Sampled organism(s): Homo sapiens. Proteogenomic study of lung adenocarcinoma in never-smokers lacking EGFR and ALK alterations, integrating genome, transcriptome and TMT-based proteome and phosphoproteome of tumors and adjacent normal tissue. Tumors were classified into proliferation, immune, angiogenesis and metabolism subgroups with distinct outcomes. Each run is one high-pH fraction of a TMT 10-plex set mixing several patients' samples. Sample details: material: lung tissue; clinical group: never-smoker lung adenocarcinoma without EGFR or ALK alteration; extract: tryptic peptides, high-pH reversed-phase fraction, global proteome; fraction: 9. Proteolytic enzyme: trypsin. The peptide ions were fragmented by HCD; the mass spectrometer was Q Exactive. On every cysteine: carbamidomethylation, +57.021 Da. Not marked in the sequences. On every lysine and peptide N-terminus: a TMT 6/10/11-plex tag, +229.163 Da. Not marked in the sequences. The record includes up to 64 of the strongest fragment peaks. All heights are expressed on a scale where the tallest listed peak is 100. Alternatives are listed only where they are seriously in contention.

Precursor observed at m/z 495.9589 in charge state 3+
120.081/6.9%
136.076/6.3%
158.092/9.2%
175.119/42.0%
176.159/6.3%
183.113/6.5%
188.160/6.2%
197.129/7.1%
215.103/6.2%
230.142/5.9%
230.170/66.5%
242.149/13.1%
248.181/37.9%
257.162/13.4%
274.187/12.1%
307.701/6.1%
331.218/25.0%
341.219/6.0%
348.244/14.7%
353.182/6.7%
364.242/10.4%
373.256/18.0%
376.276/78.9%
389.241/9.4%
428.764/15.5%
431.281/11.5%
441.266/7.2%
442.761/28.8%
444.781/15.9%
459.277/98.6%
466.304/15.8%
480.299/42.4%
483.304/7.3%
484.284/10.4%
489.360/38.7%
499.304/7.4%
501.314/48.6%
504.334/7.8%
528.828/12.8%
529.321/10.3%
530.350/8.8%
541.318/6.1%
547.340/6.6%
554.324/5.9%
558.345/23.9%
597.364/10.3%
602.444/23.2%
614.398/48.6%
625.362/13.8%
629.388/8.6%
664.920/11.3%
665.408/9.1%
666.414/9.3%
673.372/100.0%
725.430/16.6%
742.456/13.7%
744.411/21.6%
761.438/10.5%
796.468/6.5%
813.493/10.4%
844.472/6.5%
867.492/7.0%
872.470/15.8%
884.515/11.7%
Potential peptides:
* TQVDAQLQVVR	secure, 99%
Elemental formula: C61[13C]4H113N18[15N]O20
Mass error: +2.3 ppm
Backbone bonds with an ion: 10 of 10
Protein: E3 ubiquitin-protein ligase BRE1A (RNF20, Q5VTR2)
Protein's organism: Homo sapiens
Order not shown by the fragments: none
Fragment assignments: 175.12 is y1+, 274.19 is y2+, 373.26 is y3+, 501.31 is y4+, 614.40 is y5+, 307.70 is y5++, 742.46 is y6+, 813.49 is y7+, 331.22 is b1+, 459.28 is b2+, 558.35 is b3+, 673.37 is b4+, 744.41 is b5+, 872.47 is b6+, 158.09 is y1-NH3+, 257.16 is y2-NH3+, 483.30 is y4-H2O+, 484.28 is y4-NH3+, 725.43 is y6-NH3+, 796.47 is y7-NH3+, 441.27 is b2-H2O+, 541.32 is b3-NH3+, 431.28 is a2+, 530.35 is a3+, 844.47 is a6+, 215.10 is int VD, 242.15 is int QL, 341.22 is int LQV, 230.17 is whole tag